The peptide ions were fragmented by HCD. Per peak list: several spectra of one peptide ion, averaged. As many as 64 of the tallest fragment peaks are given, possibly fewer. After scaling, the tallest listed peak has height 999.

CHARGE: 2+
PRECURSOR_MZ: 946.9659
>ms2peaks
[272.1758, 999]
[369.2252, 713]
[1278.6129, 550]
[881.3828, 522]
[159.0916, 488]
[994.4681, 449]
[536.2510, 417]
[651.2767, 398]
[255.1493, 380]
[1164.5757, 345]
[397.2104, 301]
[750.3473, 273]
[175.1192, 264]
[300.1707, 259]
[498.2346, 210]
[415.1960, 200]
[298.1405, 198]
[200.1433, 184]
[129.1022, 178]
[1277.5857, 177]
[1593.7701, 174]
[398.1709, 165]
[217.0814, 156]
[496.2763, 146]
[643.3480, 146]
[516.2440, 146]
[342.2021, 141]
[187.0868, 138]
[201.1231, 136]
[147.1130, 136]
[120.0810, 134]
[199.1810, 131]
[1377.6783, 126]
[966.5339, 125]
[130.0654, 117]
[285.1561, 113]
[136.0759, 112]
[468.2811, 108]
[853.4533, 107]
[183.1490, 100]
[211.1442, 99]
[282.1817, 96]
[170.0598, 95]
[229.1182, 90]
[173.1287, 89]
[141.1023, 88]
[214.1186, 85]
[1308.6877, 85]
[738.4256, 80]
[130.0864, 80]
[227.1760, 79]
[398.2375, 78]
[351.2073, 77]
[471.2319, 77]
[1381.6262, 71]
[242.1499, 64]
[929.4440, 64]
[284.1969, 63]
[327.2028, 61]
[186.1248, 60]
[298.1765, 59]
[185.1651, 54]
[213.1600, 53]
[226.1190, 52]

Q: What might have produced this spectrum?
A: WIDTVNGLIMVDC[Carbamidomethyl]ASAK (confident)

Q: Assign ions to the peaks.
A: 129.1022 -> y1-H2O, 130.0864 -> y1-NH3, 147.1130 -> y1, 159.0916 -> imm. W, 186.1248 -> VN-CO internal, 199.1810 -> LI-CO internal, 200.1433 -> y2-H2O, 201.1231 -> y2-NH3, 214.1186 -> VN internal, 217.0814 -> DT internal, 227.1760 -> LI internal, 229.1182 -> ID internal, 272.1758 -> a2, 284.1969 -> GLI internal, 285.1561 -> NGL internal, 300.1707 -> b2, 398.2375 -> NGLI internal, 415.1960 -> b3, 498.2346 -> b4-H2O, 516.2440 -> b4, 536.2510 -> y5, 651.2767 -> y6, 750.3473 -> y7, 881.3828 -> y8, 994.4681 -> y9, 1164.5757 -> y11, 1278.6129 -> y12, 1377.6783 -> y13, 1593.7701 -> y15